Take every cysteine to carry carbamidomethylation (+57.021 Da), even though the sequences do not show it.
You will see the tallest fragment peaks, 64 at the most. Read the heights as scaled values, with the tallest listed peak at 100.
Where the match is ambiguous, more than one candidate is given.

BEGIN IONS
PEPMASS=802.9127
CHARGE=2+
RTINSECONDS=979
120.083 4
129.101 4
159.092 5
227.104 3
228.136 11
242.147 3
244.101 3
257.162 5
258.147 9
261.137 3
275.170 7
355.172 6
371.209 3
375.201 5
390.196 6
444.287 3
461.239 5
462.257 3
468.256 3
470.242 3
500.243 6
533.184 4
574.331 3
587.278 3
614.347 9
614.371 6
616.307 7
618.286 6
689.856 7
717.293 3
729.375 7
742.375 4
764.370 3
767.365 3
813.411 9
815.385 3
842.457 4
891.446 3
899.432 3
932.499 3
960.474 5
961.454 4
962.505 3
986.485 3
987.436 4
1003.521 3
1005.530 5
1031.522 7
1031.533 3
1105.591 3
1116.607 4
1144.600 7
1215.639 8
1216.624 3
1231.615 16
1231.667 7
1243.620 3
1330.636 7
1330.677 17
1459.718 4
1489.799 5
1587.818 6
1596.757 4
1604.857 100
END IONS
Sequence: DRLDEIAFALADQK
Certainty: 90%
Modified residues: none
Molecular formula: C70H113N19O24
Calculated monoisotopic mass: 1603.8206 Da
Error: -6.1 ppm
Share of listed intensity explained: 29%
Neutral mass: 1603.811 Da
Explained peaks: immonium F 120.083; y1-H2O 129.101; y2-H2O 257.162; y2-NH3 258.147; y2 275.170; y3 390.196; y4 461.239; b4 500.243; y5 574.331; b6 742.375; b7 813.411; b8 960.474; a9 1003.521; b9 1031.522; y10 1105.591; a10 1116.607; b10 1144.600; b11 1215.639; b12 1330.677; y13 1489.799

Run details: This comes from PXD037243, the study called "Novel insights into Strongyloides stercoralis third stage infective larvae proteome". Sample origin: Strongyloides stercoralis. 10,000 iL3 lysed in RapiGest/TEAB with sonication; reduced (TCEP), alkylated (iodoacetamide), trypsin-digested, C18 cleanup. Micro-LC (Halo C18) and nano-LC (PepMap C18) with TripleTOF 5600+ DDA; searched with ProteinPilot/Mascot against S. stercoralis UniProt. Sample conditions: material: infective third-stage larvae (iL3); time: 3 days agar plate culture; extract: RapiGest SF in TEAB lysate, tryptic digest. Protein cleavage by trypsin. Data acquired on TripleTOF 5600.